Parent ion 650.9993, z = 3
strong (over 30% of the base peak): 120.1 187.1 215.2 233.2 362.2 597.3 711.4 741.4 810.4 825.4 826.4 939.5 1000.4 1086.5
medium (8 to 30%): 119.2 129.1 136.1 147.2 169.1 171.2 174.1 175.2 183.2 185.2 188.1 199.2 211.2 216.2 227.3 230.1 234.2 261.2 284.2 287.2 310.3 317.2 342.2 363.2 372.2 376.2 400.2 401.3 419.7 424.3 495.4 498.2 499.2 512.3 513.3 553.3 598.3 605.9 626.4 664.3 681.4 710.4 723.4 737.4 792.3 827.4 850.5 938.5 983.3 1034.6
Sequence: TQGLLLDPIW(kyn)EQENYK
Confidence in the match: 0.90
PTMs: oxidation to kynurenine on W10; Backbone bonds with an ion: 14 of 15; Taxon: Salmonella phage
Peak labels: y1-H2O at 129.1; imm. Y at 136.1; y1 at 147.2; b2 at 230.1; b3 at 287.2; y2 at 310.3; a4 at 372.2; b4 at 400.2; b8++ at 419.7; y3 at 424.3; b5-H2O at 495.4; b5 at 513.3; y4 at 553.3; y9++ at 605.9; b6 at 626.4; y5-NH3 at 664.3; y5 at 681.4; b7-H2O at 723.4; b7 at 741.4; y6-H2O at 792.3; y6 at 810.4; y7 at 1000.4

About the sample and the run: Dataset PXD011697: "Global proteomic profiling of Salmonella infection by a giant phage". The sample material stems from Salmonella phage SPN3US. Recorded for this sample: material: cells; medium: M9CA medium with glucose. The proteins were cleaved with trypsin. The instrument used was Orbitrap Fusion Lumos. Low-resolution MS/MS; allow 0.5 m/z on fragment masses.